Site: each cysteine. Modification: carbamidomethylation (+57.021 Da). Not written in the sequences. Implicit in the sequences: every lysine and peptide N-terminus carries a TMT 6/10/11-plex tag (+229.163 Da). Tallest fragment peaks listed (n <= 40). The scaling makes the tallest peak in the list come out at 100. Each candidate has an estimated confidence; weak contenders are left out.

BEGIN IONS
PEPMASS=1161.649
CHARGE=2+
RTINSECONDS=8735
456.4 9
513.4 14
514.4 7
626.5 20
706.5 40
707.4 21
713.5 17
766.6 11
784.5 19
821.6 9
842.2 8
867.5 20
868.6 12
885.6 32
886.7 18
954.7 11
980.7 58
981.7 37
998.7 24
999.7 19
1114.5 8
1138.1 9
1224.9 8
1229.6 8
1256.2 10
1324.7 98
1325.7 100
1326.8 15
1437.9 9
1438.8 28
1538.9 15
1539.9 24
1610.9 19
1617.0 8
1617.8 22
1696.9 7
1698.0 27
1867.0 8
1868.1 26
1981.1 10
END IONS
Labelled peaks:
| m/z | ion |
|---|---|
| 456.4 | b2 |
| 513.4 | b3 |
| 626.5 | b4 |
| 706.5 | y6 |
| 707.4 | y6 iso1 |
| 713.5 | b5 |
| 766.6 | b6-H2O |
| 784.5 | b6 |
| 821.6 | y7 |
| 867.5 | b7-H2O |
| 868.6 | b7-H2O iso1 |
| 885.6 | b7 |
| 886.7 | b7 iso1 |
| 980.7 | b8-H2O |
| 981.7 | b8-H2O iso1 |
| 998.7 | b8 |
| 999.7 | b8 iso1 |
| 1324.7 | y11 |
| 1325.7 | y11 iso1 |
| 1437.9 | y12 |
| 1538.9 | y13 |
| 1617.0 | b13 |
| 1696.9 | y15 |
| 1698.0 | b14-H2O |
| 1867.0 | y17 |
Proposed sequence: LIGLSATLPNYEDVATFLR
Confidence: secure, 99%
Alternatives: none in contention
Explained intensity: 75%
Bond coverage: 9 of 18
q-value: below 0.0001
Organism: Homo sapiens
Order taken from the database: L1-I2, P9-E12, V14-R19

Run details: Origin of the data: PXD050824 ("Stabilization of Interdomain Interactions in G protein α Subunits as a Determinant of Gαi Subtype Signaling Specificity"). Taxon: Homo sapiens. Enzyme used for proteolysis: trypsin. The instrument in this experiment was Orbitrap Fusion; ions were fragmented by CID. Fragments were measured at unit resolution, so match them within 0.5 m/z.